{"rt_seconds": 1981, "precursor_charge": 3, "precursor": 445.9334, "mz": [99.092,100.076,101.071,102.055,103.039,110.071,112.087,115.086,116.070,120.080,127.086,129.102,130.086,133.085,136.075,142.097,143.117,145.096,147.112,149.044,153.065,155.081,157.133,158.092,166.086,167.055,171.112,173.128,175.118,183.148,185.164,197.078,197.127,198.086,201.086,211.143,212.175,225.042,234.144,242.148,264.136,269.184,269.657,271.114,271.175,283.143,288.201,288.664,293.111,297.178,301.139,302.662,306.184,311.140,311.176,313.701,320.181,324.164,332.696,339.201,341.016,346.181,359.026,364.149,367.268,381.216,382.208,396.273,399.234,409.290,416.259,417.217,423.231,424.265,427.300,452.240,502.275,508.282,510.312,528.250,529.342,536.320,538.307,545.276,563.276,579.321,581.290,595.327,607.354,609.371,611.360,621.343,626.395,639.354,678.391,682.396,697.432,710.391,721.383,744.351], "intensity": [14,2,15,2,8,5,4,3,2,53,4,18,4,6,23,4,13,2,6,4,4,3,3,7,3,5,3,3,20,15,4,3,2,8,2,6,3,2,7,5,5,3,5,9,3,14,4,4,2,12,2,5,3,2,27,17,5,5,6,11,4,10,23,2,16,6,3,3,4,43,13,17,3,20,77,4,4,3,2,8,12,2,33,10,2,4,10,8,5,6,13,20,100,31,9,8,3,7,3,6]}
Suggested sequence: (cam)-RPLNTAPIQLR
Estimated probability: 0.65
Other contenders: something else (0.35)
Fragment assignments: 101.07 -> imm. Q, 112.09 -> imm. R-NH3, 158.09 -> y1-NH3, 175.12 -> y1, 269.66 -> b4 2+, 271.18 -> y2-NH3, 288.20 -> y2, 311.18 -> b5-H2O 2+, 313.70 -> y5 2+, 320.18 -> b5 2+, 339.20 -> int(PIQ), 396.27 -> a3, 399.23 -> y3-NH3, 416.26 -> y3, 424.27 -> b3, 510.31 -> a4, 529.34 -> y4, 538.31 -> b4, 609.37 -> y5-NH3, 611.36 -> a5, 621.34 -> b5-H2O, 626.40 -> y5, 639.35 -> b5, 682.40 -> a6, 697.43 -> y6, 710.39 -> b6

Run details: Conditions of this sample: material: lung. Protease used: trypsin. Fragmentation | HCD.